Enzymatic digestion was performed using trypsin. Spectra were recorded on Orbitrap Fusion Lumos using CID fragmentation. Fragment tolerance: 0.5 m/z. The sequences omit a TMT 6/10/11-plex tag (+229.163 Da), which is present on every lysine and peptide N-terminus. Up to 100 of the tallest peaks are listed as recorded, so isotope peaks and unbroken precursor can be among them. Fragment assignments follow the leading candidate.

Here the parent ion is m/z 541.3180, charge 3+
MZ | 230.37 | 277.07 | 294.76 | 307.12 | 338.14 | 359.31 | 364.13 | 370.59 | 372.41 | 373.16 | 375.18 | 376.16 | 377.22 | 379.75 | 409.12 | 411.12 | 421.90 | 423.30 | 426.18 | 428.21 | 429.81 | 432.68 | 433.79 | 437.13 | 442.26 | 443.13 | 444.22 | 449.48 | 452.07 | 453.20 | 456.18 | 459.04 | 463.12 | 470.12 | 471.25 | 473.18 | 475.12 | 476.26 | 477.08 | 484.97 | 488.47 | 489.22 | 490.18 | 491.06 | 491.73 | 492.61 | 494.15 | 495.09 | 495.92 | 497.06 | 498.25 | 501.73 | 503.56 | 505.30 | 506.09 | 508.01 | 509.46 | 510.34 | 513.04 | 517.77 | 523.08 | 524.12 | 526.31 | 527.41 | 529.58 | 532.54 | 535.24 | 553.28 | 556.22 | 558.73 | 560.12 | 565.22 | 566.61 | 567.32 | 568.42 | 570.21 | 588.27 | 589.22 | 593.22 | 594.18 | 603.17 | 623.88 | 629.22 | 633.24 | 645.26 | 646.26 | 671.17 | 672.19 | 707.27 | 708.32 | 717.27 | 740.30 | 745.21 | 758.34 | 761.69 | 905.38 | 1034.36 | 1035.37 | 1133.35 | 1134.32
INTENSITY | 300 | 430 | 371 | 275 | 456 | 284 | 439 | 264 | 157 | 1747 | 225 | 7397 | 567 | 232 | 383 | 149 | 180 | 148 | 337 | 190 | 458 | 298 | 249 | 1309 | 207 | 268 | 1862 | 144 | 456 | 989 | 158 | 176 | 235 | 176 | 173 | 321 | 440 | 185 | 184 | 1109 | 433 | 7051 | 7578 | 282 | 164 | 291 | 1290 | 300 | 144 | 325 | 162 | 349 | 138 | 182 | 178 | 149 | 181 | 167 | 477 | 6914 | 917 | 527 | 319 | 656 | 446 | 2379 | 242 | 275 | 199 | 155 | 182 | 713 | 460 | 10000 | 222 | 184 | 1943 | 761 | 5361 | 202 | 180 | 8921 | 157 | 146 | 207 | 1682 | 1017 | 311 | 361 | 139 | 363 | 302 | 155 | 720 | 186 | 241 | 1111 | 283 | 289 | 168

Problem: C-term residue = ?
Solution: Lysine, written K.

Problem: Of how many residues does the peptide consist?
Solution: The peptide is 10 residues long.

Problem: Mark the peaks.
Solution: y1 at 376.16, y1 13C at 377.22, y5²⁺ at 432.68, b6-H2O²⁺ at 444.22, b6²⁺ at 453.20, b2 at 475.12, b2 13C at 476.26, y2 at 489.22, b7²⁺ at 517.77, b8²⁺ at 567.32, y3 at 588.27, y3 13C at 589.22, b9²⁺ at 623.88, b4 at 671.17, b4 13C at 672.19, y4 at 717.27, b5-H2O at 740.30, b5 at 758.34, b6 at 905.38, b7 at 1034.36, b7 13C at 1035.37

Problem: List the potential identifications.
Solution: NMPVSFEVIK (high)

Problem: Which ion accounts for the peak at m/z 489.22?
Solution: m/z: 489.22 | Ion: y2 | Description: the last 2 residues (IK), charge 1+

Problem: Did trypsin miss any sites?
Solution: There are none.

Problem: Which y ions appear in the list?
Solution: y1, y2, y3, y4 and y5.